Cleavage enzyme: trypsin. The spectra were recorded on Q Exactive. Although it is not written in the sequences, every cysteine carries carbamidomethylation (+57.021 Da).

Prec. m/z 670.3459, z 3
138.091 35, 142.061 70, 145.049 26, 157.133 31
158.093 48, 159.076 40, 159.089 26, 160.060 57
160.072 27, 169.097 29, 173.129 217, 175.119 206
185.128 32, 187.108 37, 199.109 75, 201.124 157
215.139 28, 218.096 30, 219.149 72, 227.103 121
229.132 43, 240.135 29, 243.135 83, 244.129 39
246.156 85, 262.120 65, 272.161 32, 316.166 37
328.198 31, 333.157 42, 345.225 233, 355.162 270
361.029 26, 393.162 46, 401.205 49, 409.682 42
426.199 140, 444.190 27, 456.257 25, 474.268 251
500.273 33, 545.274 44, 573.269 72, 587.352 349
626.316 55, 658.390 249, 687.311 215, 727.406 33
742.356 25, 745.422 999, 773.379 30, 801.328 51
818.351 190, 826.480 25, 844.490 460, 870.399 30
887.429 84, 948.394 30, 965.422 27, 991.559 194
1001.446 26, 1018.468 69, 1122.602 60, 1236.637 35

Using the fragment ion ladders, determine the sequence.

The neutral mass of the precursor (m/z 670.3459, 3+) is 2008.016 Da.

y ladder from the C-terminus, baseline water + proton = 19.018:
y1 175.119: +156.101 = R
y2 246.156: +71.037 = A
y3 345.225: +99.069 = V
y4 474.268: +129.043 = E
y5 587.352: +113.084 = L/I
y6 658.390: +71.038 = A
y7 745.422: +87.032 = S
y8 844.490: +99.068 = V
y9 991.559: +147.069 = F
y10 1122.602: +131.043 = M
y11 1236.637: +114.035 = N
From the last y ion to the whole peptide (MH+): 772.39 = a stretch of undetermined residues

From a start of one proton (1.007), the b ions read from the N-terminal end:
b2 201.124: +200.117 = a gap that could be L/I + S, or T + V
b? 626.316: +425.192 = a stretch of undetermined residues
b? 773.379: +147.063 = F
b? 887.429: +114.050 = N
b? 1018.468: +131.039 = M

Reading, N- to C-terminus: (200.117 Da)(425.192 Da)FNMFVSALEVAR (unresolved stretches are given as masses). Mass does not tell L from I, so L stands for either.

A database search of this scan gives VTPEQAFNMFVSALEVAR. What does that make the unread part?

Gap 200.117 -> VT (200.116)
Gap 425.192 -> PEQA (425.191)
The peptide's calculated mass is 2008.009 Da.

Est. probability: 0.99
Fragment matches: y1+ 175.119, y2+ 246.156, y3+ 345.225, y4+ 474.268, y5+ 587.352, y6+ 658.390, y7+ 745.422, y8+ 844.490, y9+ 991.559, y10+ 1122.602, y11+ 1236.637, b2+ 201.124, b6+ 626.316, b7+ 773.379, b8+ 887.429, b9+ 1018.468, y1-NH3+ 158.093, y2-NH3+ 229.132, y3-NH3+ 328.198, y4-H2O+ 456.257, y7-H2O+ 727.406, y8-H2O+ 826.480, b8-NH3+ 870.399, b9-NH3+ 1001.446, a2+ 173.129, internal-AL-CO 157.133, internal-SA 159.076, internal-VS-H2O 169.097, internal-AL 185.128, internal-VS 187.108, internal-TP 199.109, internal-LE-CO 215.139, internal-PE 227.103, internal-LE 243.135, internal-FN 262.120, internal-SAL 272.161, internal-AFN 333.157, internal-PEQ 355.162, internal-FNM 393.162, internal-SALE 401.205, internal-PEQA 426.199, internal-PEQAF 573.269, internal-PEQAFN 687.311